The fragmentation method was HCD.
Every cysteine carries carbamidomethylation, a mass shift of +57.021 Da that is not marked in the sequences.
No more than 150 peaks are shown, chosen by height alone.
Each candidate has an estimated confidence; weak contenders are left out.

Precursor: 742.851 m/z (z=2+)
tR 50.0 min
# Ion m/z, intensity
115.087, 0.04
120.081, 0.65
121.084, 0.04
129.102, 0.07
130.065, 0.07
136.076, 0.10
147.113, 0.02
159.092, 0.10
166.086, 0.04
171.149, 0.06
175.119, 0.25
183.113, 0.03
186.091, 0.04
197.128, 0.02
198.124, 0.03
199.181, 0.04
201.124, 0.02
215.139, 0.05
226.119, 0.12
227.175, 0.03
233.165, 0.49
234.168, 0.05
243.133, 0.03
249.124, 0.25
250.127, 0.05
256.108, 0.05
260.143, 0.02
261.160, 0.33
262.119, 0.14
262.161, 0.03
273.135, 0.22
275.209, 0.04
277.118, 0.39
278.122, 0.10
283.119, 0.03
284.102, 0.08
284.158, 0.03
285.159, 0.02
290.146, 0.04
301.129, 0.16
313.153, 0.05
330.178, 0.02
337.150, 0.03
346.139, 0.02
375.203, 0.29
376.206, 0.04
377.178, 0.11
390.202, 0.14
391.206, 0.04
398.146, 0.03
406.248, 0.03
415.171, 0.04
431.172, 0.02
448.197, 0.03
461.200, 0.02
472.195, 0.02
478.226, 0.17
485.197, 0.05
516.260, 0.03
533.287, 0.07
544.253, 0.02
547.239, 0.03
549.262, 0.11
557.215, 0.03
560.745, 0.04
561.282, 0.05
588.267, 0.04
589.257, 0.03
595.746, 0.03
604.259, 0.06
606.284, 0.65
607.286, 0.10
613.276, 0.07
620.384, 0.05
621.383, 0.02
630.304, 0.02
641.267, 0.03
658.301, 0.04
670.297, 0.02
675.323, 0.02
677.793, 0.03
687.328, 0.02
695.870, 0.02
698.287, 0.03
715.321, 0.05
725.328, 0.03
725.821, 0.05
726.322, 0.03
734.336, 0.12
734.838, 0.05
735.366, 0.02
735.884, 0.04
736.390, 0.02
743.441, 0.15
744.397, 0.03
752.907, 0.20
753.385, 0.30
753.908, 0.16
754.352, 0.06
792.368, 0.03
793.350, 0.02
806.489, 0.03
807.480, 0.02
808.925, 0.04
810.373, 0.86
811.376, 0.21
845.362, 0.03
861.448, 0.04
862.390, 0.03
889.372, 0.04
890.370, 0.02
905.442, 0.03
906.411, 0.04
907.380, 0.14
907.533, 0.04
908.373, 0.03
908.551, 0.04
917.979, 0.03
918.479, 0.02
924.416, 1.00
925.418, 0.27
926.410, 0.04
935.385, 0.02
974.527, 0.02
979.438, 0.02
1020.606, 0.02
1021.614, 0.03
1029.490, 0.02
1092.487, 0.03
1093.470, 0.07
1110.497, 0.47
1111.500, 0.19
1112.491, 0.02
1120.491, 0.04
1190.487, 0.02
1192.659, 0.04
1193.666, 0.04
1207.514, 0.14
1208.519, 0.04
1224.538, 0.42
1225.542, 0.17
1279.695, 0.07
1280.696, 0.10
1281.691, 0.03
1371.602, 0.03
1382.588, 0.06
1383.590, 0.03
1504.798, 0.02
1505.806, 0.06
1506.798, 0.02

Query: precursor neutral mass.
Subtract 1.00728 from the m/z and multiply the result by 2: 1483.687 Da.

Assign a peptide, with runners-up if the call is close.
LFNWNGFGATSDR
Reliability: 0.99

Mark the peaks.
175.119 [y1], 290.146 [y2], 377.178 [y3], 478.226 [y4], 549.262 [y5], 606.284 [y6], 810.373 [y8], 924.416 [y9], 1110.497 [y10], 1224.538 [y11], 1371.602 [y12], 261.160 [b2], 375.203 [b3], 561.282 [b4], 675.323 [b5], 461.200 [y4-NH3], 589.257 [y6-NH3], 792.368 [y8-H2O], 793.350 [y8-NH3], 906.411 [y9-H2O], 1092.487 [y10-H2O], 1093.470 [y10-NH3], 547.239 [y10-NH3(2+)], 1207.514 [y11-NH3], 604.259 [y11-NH3(2+)], 677.793 [y12-NH3(2+)], 544.253 [b4-NH3], 658.301 [b5-NH3], 715.321 [b6-NH3], 862.390 [b7-NH3], 233.165 [a2], 533.287 [a4], 734.336 [precursor-NH3(2+)], 262.119 [internal FN], 273.135 [internal NW-CO], 301.129 [internal NW], 415.171 [internal NWN], 448.197 [internal FNW], 472.195 [internal NWNG], 120.081 [imm F], 159.092 [imm W], 121.084 [imm F M+1], 234.168 [a2 M+1], 262.161 [b2 M+1], 376.206 [b3 M+1], 607.286 [y6 M+1], 734.838 [precursor-NH3(2+) M+1], 811.376 [y8 M+1], 925.418 [y9 M+1], 1111.500 [y10 M+1], 1208.519 [y11-NH3 M+1], 1225.542 [y11 M+1]

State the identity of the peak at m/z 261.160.
The ion b2 gives the peak at m/z 261.160; it corresponds to the first 2 residues (LF), charge 1+.

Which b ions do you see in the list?
b2, b3, b4 and b5.

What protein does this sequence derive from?
WD repeat-containing protein 55 (WDR55, Q9H6Y2), residues 236 to 248.